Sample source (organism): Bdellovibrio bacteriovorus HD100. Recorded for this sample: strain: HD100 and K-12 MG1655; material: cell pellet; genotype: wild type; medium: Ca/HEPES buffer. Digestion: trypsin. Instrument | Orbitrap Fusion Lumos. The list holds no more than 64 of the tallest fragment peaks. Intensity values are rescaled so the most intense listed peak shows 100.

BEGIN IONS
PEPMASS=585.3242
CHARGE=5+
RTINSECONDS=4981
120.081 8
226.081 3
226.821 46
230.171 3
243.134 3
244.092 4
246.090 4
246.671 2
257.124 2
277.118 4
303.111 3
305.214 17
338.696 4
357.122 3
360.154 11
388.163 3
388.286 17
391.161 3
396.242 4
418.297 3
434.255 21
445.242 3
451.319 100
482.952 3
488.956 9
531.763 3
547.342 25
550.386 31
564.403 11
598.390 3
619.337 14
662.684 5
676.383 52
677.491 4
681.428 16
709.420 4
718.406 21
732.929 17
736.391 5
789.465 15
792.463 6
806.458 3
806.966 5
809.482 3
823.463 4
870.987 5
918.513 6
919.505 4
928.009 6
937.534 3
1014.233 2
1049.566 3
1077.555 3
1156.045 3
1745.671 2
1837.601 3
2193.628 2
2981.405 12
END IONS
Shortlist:
* [TMTpro]-EIELENK[TMTpro]FENMGAQMVK[TMTpro], 99%
Theoretical neutral mass: 2921.5812 Da | Precursor error: +1.2 ppm | From protein: Chaperonin GroEL (groEL, Q6MRI1) | Species: Bdellovibrio bacteriovorus | Residues whose order the peaks leave open: N6-K7, G12-A13
Marked peaks:
- imm F, 120.081
- EN-H2O internal, 226.081
- IE internal, 243.134
- EN internal, 244.092
- NM internal, 246.090
- GAQ internal, 257.124
- FE internal, 277.118
- NMG internal, 303.111
- whole tag, 305.214
- MGAQ internal, 388.163
- FEN internal, 391.161
- b1, 434.255
- y1, 451.319
- b2, 547.342
- y2, 550.386
- b3, 676.383
- y3, 681.428
- K[TMTpro]FE internal, 709.420
- b7(2+), 732.929
- b4, 789.465
- y4-NH3, 792.463
- b8(2+), 806.458
- b8(2+) M+1, 806.966
- y4, 809.482
- ENK[TMTpro]F internal, 823.463
- b9(2+), 870.987
- b5, 918.513
- b10-NH3(2+), 919.505
- b10(2+), 928.009
- y6, 937.534